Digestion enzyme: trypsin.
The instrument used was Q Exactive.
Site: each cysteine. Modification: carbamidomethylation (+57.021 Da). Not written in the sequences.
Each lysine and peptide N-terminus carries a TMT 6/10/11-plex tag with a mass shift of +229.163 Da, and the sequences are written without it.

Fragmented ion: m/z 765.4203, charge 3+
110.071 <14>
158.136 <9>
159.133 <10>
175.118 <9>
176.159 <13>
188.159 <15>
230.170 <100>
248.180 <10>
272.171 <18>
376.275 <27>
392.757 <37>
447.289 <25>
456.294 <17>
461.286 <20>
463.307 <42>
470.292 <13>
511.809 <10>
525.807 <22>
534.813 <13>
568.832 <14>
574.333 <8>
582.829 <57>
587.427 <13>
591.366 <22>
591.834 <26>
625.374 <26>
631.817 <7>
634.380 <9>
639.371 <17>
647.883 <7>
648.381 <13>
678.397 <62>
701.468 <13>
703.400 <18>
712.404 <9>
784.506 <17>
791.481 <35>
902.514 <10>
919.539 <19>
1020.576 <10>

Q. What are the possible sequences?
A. KNT[+79.9663]HENIQLSQSK [0.99]

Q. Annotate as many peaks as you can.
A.
110.071: Imm-H
230.170: intact tag
376.275: y1
392.757: b3-H3PO4++
461.286: b4-H3PO4++
463.307: y2
525.807: b5-H3PO4++
574.333: y3-NH3
582.829: b6-H3PO4++
587.427: b1
591.366: y3
631.817: b6++
639.371: b7-H3PO4++
678.397: y4
701.468: b2
703.400: b8-H3PO4++
784.506: b3-H3PO4
791.481: y5
902.514: y6-NH3
919.539: y6

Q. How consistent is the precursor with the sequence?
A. Calculated m/z: 765.4206; error: -0.4 ppm.